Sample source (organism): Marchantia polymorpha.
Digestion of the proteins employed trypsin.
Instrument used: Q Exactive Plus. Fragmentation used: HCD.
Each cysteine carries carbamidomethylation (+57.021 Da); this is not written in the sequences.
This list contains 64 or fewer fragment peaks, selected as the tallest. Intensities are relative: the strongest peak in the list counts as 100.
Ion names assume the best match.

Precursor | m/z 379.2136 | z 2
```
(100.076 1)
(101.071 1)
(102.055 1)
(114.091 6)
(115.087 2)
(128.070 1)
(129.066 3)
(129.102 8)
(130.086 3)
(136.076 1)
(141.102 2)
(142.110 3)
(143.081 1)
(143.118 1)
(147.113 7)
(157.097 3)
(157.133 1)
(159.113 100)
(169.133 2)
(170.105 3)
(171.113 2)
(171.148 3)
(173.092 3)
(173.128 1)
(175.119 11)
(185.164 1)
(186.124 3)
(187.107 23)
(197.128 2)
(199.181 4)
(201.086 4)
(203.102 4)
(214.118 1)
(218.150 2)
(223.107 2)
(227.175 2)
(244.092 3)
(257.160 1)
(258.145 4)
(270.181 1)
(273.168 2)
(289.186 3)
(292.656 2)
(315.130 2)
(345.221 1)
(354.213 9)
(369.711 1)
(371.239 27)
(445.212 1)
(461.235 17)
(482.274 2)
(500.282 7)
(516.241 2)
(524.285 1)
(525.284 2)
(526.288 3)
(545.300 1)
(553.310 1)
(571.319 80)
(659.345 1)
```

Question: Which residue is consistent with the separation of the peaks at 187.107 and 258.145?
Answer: Gap 71.038: alanine (A), residue mass 71.037.

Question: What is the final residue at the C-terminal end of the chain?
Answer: R, arginine.

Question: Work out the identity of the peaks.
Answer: 102.055 (E immonium), 143.118 (internal VA-CO), 159.113 (a2), 169.133 (internal PV-CO), 171.113 (internal VA), 173.092 (internal AE-CO), 175.119 (y1), 187.107 (b2), 197.128 (internal PV), 201.086 (internal AE), 257.160 (y2-NH3), 258.145 (b3), 354.213 (y3-NH3), 371.239 (y3), 482.274 (y4-H2O), 500.282 (y4), 553.310 (y5-H2O), 571.319 (y5)

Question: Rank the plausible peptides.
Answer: SVAEPVR (high, 95%)

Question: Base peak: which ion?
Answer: Peak at m/z 159.113, assigned a2: the first 2 residues (SV), charge 1+, minus CO.

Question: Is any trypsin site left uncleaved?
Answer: None.

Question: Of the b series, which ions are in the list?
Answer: b2 and b3.

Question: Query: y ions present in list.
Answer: y1, y3, y4 and y5.